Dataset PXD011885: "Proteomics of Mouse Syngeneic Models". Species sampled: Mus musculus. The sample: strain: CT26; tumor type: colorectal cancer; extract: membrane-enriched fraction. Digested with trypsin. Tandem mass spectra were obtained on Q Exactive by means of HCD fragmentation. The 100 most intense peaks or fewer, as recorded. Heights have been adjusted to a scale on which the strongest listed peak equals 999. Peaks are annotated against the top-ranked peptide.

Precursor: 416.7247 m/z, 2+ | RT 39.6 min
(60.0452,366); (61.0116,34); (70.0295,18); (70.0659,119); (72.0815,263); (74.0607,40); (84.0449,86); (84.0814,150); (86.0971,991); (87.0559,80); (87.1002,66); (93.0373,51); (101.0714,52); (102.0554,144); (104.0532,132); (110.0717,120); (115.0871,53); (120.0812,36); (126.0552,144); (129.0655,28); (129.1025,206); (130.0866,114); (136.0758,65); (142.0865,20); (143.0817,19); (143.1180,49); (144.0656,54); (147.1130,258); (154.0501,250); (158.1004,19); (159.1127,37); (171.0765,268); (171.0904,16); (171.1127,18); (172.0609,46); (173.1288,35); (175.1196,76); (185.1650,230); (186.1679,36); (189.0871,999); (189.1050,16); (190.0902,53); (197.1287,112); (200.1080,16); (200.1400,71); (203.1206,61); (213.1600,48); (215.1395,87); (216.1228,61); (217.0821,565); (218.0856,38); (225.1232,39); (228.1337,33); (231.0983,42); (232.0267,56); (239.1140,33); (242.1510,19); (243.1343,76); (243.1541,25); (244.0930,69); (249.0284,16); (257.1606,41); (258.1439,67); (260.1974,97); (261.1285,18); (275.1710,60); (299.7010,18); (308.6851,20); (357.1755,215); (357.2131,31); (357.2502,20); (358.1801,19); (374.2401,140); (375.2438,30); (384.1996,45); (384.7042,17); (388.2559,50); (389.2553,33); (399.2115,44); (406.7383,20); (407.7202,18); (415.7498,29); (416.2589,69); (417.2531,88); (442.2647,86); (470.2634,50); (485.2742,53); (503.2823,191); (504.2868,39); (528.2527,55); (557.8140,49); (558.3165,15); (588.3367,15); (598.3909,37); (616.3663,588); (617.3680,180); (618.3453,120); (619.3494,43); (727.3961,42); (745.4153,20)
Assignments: a1 60.05, immonium E-H2O 84.04, immonium K-NH3 84.08, immonium L/I 86.10, immonium N 87.06, immonium L/I isotope 87.10, immonium E 102.06, y1-H2O 129.10, y1-NH3 130.09, y1 147.11, a2 189.09, a2 isotope 190.09, int NI-CO 200.14, int EL-CO 215.14, b2 217.08, b2 isotope 218.09, int EL-H2O 225.12, int NI 228.13, int EL 243.13, int EN 244.09, y2 260.20, y5++ 308.69, int LEN 357.18, y3-NH3 357.21, int LEN isotope 358.18, y3 374.24, y3 isotope 375.24, precursor-H2O++ 407.72, int LENI 470.26, y4-H2O 485.27, y4 503.28, y4 isotope 504.29, y5 616.37, y5 isotope 617.37, y6-H2O 727.40, y6 745.42
Leading candidate: SELENIK - near certain
Modified residues: none; Chemical formula: C35H61N9O14; Calculated mass: 831.4338 Da; Mass error: +1.3 ppm; Intensity explained: 62%; Cleavages seen: 6 of 6; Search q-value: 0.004; Protein's organism: Mus musculus; Measured neutral mass: 831.435 Da; Residues the ladder does not order: none